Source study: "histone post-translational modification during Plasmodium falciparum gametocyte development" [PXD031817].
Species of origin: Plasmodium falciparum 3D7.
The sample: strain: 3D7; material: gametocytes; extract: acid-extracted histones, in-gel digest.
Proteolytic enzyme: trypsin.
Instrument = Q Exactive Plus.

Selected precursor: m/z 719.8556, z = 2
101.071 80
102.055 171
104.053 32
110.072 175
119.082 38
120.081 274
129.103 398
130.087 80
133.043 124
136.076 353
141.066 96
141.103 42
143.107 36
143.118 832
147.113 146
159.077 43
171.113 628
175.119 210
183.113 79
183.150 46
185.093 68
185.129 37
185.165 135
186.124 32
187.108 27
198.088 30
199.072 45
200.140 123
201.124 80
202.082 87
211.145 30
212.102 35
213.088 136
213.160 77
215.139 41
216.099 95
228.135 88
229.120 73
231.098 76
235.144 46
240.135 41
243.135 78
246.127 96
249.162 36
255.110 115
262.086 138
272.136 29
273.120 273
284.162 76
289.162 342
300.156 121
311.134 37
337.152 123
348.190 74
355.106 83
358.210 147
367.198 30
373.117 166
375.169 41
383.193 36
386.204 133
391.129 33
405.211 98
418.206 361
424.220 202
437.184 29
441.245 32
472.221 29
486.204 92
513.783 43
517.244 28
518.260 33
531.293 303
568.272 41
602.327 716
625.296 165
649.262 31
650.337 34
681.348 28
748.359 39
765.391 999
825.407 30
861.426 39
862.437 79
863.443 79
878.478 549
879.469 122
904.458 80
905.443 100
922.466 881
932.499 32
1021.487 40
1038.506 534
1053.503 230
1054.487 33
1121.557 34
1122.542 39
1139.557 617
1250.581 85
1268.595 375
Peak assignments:
imm. E	102.055
imm. C(cam)	133.043
imm. Y	136.076
a2	143.118
b2	171.113
y1	175.119
AI internal	185.129
VE-CO internal	201.124
ET-H2O internal	213.088
IE-CO internal	215.139
VE internal	229.120
ET internal	231.098
IE internal	243.135
TC(cam) internal	262.086
y2-NH3	272.136
y2	289.162
b3	300.156
LYA internal	348.190
ETC(cam)-H2O internal	373.117
TC(cam)L internal	375.169
ETC(cam) internal	391.129
y3	418.206
C(cam)LY internal	437.184
y4	531.293
y5	602.327
y6-NH3	748.359
y6	765.391
y7	878.478
y8	1038.506
y9	1139.557
y10-H2O	1250.581
y10	1268.595
Ranking:
1. AVETC(cam)LYAIENR - 0.99
Modifications: carbamidomethylation on C5
Chemical formula: C61H99N17O21S
Theoretical neutral mass: 1437.6922 Da
Bond coverage: 10 of 11
Protein: Hsp70-Hsp90 organising protein (HOP, Q8ILC1)
Protein positions: 296-307
Precursor neutral mass: 1437.697 Da
Order taken from the database: A1-V2